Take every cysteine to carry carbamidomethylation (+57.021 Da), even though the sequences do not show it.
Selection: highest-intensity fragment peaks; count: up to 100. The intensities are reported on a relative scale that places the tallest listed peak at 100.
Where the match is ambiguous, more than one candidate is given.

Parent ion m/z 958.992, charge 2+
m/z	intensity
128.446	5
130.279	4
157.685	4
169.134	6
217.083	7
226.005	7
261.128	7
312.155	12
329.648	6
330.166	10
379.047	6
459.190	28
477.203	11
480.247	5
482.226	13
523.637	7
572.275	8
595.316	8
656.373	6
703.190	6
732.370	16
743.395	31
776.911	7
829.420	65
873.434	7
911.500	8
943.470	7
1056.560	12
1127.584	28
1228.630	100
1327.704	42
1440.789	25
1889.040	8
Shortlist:
#1 ESLM(ox)LVTALNPHIGYDK, 0.99
Modifications: oxidation on M4; Monoisotopic mass: 1915.9713 Da; Matched intensity: 77%; Bond coverage: 12 of 16; Neutral mass: 1915.969 Da; Order not fixed by the main ion series: E1-S2, G14-K17
Annotation:
b_2: 217.083
int LM(ox): 261.128
b_3-H2O: 312.155
b_3: 330.166
b_4-H2O: 459.190
b_4: 477.203
y_4: 482.226
b_5-H2O: 572.275
y_5: 595.316
y_6: 732.370
y_7: 829.420
y_8: 943.470
y_9: 1056.560
y_10: 1127.584
y_11: 1228.630
y_12: 1327.704
y_13: 1440.789

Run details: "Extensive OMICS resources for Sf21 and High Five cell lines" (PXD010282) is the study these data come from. Species in the dataset: Spodoptera frugiperda and Trichoplusia ni. Sample details: strain: High Five; material: cells; extract: tryptic peptides, high pH reversed-phase prefractionated; method: MaxQuant Andromeda peak list, HCD FTMS. The digestion used trypsin. Fragment m/z values are singly charged equivalents where a charge could be assigned, and as recorded otherwise.